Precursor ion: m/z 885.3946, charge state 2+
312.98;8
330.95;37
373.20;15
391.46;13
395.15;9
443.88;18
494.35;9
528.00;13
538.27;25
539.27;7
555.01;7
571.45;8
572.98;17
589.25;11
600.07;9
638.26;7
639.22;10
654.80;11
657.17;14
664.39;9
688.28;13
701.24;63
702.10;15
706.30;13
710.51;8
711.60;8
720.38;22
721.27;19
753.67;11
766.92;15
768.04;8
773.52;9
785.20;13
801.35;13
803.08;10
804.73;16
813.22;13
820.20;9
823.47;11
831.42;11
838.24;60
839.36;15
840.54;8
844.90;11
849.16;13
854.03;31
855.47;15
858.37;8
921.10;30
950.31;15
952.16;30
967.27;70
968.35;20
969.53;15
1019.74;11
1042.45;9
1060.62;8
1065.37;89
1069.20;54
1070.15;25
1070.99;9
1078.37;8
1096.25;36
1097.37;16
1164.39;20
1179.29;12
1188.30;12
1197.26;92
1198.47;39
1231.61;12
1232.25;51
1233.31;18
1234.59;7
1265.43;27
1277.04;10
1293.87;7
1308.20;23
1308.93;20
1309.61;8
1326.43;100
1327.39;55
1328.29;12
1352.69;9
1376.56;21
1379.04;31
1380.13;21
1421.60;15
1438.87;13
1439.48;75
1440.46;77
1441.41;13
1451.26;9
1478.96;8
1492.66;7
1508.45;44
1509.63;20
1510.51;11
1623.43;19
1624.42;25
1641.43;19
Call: (+57.02)-SWIETEEHYFEDK (0.75); something unlisted (0.25)
Peak identities:
312.98  b2-H2O
330.95  b2
555.01  b4-H2O
572.98  b4
701.24  y5
702.10  y5 iso1
720.38  y11++
785.20  b6-H2O
813.22  y12++
820.20  y6-H2O
838.24  y6
839.36  y6 iso1
967.27  y7
968.35  y7 iso1
1069.20  b8
1070.15  b8 iso1
1096.25  y8
1097.37  y8 iso1
1179.29  y9-H2O
1197.26  y9
1232.25  b9
1233.31  b9 iso1
1326.43  y10
1327.39  y10 iso1
1439.48  y11
1440.46  y11 iso1
1508.45  b11
1509.63  b11 iso1
1623.43  b12

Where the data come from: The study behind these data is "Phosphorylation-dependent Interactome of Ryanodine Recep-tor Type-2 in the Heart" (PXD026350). organism=Mus musculus. Recorded for this sample: material: heart ventricle lysate. Digestion was done with trypsin. Run on LTQ Orbitrap Discovery, fragmented with CID. Fragment m/z values are accurate only to about 0.5.